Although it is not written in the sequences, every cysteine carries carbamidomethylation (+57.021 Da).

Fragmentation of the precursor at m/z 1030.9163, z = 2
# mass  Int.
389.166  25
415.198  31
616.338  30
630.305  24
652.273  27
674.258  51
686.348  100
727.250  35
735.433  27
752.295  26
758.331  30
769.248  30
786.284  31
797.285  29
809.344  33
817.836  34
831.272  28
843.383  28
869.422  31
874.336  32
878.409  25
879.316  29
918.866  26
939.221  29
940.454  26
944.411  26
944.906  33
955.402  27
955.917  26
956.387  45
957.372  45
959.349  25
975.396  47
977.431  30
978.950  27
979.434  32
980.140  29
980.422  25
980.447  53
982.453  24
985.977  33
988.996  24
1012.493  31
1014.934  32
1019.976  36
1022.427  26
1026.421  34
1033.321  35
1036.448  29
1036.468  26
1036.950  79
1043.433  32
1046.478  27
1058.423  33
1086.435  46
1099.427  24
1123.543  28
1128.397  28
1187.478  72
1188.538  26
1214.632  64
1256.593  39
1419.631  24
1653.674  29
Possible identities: {"DSLDENEATMCQAYEER": "probable, 90%"}
Modifications: only the fixed ones
Intensity explained: 18%
Bond coverage: 4 of 16
Source protein: Leucine zipper putative tumor suppressor 2 (LZTS2, Q9BRK4)
Organism: Homo sapiens
Observed mass: 2059.818 Da
Order not shown by the fragments: D1-N6, E7-A8, C11-R17
Marked peaks: 415.198 y3-18; 674.258 b6; 786.284 b7-17; 874.336 b8; 955.402 y7; 957.372 b9-18; 975.396 b9; 1086.435 y8; 1187.478 y9

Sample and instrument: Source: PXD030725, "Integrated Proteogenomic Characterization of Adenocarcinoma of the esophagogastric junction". Taxonomy: Homo sapiens. Experimental condition: material: esophagogastric junction tissue. The proteins were cleaved with trypsin. Spectra were acquired on autoflex.